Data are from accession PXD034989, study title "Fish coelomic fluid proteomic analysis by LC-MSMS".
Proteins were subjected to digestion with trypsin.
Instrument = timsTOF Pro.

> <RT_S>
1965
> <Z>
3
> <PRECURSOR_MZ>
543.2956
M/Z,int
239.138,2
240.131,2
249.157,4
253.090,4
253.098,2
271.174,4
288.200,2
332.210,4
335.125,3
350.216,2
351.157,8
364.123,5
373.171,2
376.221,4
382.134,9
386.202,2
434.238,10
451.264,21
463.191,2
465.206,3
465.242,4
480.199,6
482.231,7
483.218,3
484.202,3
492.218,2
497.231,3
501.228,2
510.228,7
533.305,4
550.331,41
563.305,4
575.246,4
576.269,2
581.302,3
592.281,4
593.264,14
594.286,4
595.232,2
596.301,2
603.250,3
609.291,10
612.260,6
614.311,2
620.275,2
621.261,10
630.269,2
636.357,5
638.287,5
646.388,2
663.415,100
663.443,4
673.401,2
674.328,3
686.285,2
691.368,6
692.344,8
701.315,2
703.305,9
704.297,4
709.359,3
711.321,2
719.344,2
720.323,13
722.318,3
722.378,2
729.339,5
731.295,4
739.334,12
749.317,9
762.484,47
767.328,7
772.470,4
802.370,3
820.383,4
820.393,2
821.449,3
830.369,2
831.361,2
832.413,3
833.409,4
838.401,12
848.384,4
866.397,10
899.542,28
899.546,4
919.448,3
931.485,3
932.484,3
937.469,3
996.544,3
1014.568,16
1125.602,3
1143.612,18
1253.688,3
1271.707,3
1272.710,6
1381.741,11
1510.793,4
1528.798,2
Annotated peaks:
m/z 288.20: y2 +IR
m/z 451.26: y3 +Y
m/z 550.33: y4 +V
m/z 663.42: y5 +L
m/z 332.21: y5²⁺
m/z 762.48: y6 +V
m/z 899.55: y7 +H
m/z 1014.57: y8 +D
m/z 1143.61: y9 +E
m/z 1271.71: y10 +K
m/z 636.36: y10²⁺
m/z 1528.80: y12 +EQ
m/z 614.31: b5
m/z 729.34: b6 +D
m/z 866.40: b7 +H
m/z 271.17: y2-NH3
m/z 434.24: y3-NH3
m/z 533.31: y4-NH3
m/z 646.39: y5-NH3
m/z 1125.60: y9-H2O
m/z 563.31: y9-H2O²⁺
m/z 1253.69: y10-H2O
m/z 1381.74: y11-H2O
m/z 1510.79: y12-H2O
m/z 596.30: b5-H2O
m/z 711.32: b6-H2O
m/z 848.38: b7-H2O
m/z 838.40: a7
m/z 253.09: int DH
m/z 350.22: int HVL
m/z 364.12: int EDH-H2O
m/z 373.17: int KED
m/z 376.22: int LVY
m/z 382.13: int EDH
m/z 386.20: int EQK
m/z 465.24: int DHVL
m/z 501.23: int QKED
m/z 510.23: int KEDH
First choice: VEQKEDHVLVYIR (prob. 0.99)
Formula: C73H118N20O22
Share of listed intensity explained: 57%
Bond coverage: 10 of 12
Precursor neutral mass: 1626.865 Da
Order not fixed by the main ion series: E2-Q3, I12-R13